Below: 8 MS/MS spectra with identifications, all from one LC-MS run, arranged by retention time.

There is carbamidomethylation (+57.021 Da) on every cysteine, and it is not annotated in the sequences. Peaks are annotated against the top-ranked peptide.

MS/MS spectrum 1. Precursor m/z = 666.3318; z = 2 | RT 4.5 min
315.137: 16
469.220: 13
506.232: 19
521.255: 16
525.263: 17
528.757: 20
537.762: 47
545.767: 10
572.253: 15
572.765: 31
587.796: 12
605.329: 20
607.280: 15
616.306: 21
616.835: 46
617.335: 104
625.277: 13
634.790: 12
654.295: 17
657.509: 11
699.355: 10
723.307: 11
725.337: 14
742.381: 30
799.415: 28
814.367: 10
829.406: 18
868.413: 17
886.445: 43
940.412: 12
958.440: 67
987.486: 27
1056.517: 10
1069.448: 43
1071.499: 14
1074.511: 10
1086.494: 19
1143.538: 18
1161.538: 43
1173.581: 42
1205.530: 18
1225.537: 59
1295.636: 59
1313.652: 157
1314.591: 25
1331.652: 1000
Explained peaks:
528.757,y10-H2O^2
537.762,y10^2
605.329,y5
742.381,y6
799.415,y7
868.413,y8-H2O
886.445,y8
987.486,y9
1056.517,y10-H2O
1071.499,b11
1074.511,y10
1173.581,y11
1331.652,precursor
Interpretation: TGVSTSGHTDKNK (90%)
Precursor neutral mass: 1330.649 Da | Order taken from the database: T1-G2, T9-K11, N12-K13

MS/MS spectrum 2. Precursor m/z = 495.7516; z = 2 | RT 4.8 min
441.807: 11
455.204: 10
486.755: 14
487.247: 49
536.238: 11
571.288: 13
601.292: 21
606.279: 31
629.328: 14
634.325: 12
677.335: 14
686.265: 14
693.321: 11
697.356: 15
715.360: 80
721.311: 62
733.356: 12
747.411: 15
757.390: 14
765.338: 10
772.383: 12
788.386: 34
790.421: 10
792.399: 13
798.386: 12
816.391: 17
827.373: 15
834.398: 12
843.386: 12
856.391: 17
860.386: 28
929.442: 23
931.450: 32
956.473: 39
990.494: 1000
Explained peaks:
486.755,precursor-H2O^2
487.247,precursor-NH3^2
601.292,b5
606.279,y5
721.311,y6
788.386,a7
798.386,b7-H2O
816.391,b7
860.386,y7-NH3
990.494,precursor
Interpretation: LRDSENTR (90%)
Precursor neutral mass: 989.489 Da | Order taken from the database: L1-R2, S4-E5, N6-T7

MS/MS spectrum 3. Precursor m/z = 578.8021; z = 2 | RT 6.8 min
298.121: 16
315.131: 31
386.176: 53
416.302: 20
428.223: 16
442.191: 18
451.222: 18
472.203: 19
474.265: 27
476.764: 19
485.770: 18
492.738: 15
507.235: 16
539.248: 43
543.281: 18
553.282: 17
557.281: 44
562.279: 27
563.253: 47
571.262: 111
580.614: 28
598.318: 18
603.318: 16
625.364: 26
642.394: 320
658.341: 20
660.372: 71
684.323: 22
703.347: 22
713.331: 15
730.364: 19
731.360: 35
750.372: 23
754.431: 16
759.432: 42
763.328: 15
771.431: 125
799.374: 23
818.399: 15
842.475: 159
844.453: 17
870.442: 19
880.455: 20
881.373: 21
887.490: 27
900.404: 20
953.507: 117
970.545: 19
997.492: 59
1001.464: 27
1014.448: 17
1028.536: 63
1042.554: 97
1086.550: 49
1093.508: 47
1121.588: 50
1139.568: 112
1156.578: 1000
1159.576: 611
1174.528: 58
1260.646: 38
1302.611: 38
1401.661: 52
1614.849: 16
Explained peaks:
315.131,b3
416.302,y3
476.764,y8-H2O^2
485.770,y8^2
543.281,y9^2
625.364,y5-NH3
642.394,y5
771.431,y6
842.475,y7
953.507,y8-NH3
970.545,y8
Interpretation: ADQAEPEKLR (99%)
Precursor neutral mass: 1155.590 Da | Order taken from the database: P6-E7, K8-R10

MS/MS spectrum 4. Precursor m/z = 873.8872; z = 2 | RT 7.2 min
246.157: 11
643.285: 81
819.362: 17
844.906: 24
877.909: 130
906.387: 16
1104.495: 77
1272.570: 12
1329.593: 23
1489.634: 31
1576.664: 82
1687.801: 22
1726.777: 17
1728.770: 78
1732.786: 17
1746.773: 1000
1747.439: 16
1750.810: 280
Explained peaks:
246.157,y2
643.285,b7
819.362,y8
906.387,y9
1104.495,y11
1272.570,b14
1329.593,y14
1489.634,y15
1576.664,y16
1746.773,precursor
Interpretation: VASCGPAPTSGSAENDAR (90%)
Precursor neutral mass: 1745.760 Da | Order taken from the database: V1-A2, G5-A7, P8-T9, G11-E14, N15-D16, A17-R18

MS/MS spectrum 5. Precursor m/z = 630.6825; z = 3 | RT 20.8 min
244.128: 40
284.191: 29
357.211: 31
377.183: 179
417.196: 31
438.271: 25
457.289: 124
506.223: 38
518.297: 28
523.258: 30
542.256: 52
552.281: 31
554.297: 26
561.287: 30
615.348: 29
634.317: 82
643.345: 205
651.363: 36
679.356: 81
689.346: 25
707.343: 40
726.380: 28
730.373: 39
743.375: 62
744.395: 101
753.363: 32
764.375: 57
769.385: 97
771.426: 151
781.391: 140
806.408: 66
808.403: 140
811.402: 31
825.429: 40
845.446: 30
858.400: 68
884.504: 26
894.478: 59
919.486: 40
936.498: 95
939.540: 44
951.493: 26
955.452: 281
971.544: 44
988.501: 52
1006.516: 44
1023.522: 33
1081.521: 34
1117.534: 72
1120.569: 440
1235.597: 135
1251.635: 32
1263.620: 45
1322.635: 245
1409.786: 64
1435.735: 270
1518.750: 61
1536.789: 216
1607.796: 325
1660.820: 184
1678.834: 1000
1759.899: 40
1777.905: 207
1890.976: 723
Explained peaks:
457.289,y4
707.343,b7
771.426,y6
806.408,b8
884.504,y7
919.486,b9
971.544,y8
988.501,b10-H2O
1006.516,b10
1409.786,y12
Interpretation: [-17.0265]-QGPSKPEVLSIQWPGKR (90%)
Precursor neutral mass: 1889.026 Da | Order taken from the database: Q1-K5, P6-E7, Q12-W13, P14-R17

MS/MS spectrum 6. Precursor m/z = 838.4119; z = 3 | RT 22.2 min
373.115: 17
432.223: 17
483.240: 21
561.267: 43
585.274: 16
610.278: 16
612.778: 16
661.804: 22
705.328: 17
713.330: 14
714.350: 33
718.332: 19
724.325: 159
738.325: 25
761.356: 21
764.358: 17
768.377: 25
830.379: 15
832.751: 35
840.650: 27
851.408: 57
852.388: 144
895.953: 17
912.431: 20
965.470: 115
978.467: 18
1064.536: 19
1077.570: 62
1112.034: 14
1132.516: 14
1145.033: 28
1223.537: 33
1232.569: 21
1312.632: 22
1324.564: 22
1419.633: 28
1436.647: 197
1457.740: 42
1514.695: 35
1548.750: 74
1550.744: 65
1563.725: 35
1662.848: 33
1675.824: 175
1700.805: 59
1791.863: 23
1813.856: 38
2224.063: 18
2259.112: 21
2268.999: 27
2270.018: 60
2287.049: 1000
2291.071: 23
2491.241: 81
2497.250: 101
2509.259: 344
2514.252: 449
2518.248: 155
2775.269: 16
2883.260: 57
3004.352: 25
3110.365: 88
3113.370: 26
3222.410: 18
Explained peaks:
373.115,internal-PDC
432.223,y3
483.240,y7^2
561.267,y4
585.274,internal-PDCVL
612.778,y9^2
713.330,internal-PDCVLQ
724.325,y5
738.325,internal-PM[+15.9949]EHVQ
830.379,y13-H2O^2
832.751,precursor-NH3^3
852.388,y6
965.470,y7
1064.536,y8
1077.570,b9
1419.633,y11-NH3
1436.647,y11
1548.750,b13
2268.999,y18-H2O
2270.018,y18-NH3
2287.049,y18
Interpretation: LIPM[+15.9949]EHVQLPDCVLQYEEQR (90%)
Precursor neutral mass: 2512.214 Da | Order taken from the database: P3-L9, P10-D11, E18-R20

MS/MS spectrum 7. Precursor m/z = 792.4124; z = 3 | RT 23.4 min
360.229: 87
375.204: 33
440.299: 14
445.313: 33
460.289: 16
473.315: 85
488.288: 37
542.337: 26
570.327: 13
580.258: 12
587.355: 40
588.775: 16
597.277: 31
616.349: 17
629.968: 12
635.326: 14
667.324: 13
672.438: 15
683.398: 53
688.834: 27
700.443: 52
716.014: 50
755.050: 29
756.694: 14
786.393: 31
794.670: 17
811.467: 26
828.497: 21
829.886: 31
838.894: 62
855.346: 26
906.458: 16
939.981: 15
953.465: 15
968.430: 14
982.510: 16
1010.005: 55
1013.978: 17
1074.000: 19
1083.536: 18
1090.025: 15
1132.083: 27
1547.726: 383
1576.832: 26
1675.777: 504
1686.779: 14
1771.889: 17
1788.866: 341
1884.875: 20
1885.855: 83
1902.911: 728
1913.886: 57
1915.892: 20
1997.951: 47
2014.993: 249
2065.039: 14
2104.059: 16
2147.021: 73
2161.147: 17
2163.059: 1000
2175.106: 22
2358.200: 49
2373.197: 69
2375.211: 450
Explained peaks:
360.229,b3
375.204,internal-FLN
473.315,b4
488.288,internal-FLNL
570.327,b5-NH3
580.258,y9-NH3^2
587.355,b5
588.775,y9^2
688.834,y11^2
700.443,b6
811.467,b7-NH3
828.497,b7
829.886,y14-NH3^2
1547.726,y13
1675.777,y14
1788.866,y15
1902.911,y16
2163.059,y18
2375.211,precursor
Interpretation: LVFLNLQGNSLCQEEGIRER (90%)
Precursor neutral mass: 2374.215 Da | Order taken from the database: L1-V2, G8-N9, S10-L11, C12-R20

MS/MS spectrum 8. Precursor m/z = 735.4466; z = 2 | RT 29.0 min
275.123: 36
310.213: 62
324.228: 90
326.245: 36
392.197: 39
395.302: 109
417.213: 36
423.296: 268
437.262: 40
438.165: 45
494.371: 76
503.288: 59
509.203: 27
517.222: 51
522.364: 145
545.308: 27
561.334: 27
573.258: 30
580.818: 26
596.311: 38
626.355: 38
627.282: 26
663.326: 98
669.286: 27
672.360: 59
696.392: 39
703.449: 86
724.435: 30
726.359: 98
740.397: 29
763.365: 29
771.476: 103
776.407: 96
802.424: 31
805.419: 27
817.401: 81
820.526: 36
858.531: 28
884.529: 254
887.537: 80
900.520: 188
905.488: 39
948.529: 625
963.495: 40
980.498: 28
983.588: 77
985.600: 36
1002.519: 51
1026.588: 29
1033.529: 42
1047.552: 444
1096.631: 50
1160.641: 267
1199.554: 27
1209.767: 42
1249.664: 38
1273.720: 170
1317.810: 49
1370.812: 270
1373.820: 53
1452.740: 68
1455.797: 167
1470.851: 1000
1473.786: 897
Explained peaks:
310.213,b3
395.302,a4
423.296,b4
494.371,a5
522.364,b5
703.449,precursor-CH4SO^2
884.529,y8-CH4SO
948.529,y8
1209.767,y11-CH4SO
1370.812,y12
Interpretation: VPIIVPIM[+15.9949]M[+15.9949]LAIK (90%)
Precursor neutral mass: 1468.879 Da | Order taken from the database: P2-I3, P6-K13

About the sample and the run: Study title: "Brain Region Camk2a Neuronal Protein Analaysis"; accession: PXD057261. Taxonomy: Mus musculus. Experimental condition: extract: BONCAT-labelled protein enrichment (DBCO beads). The sample was digested using trypsin. Source instrument: timsTOF Pro.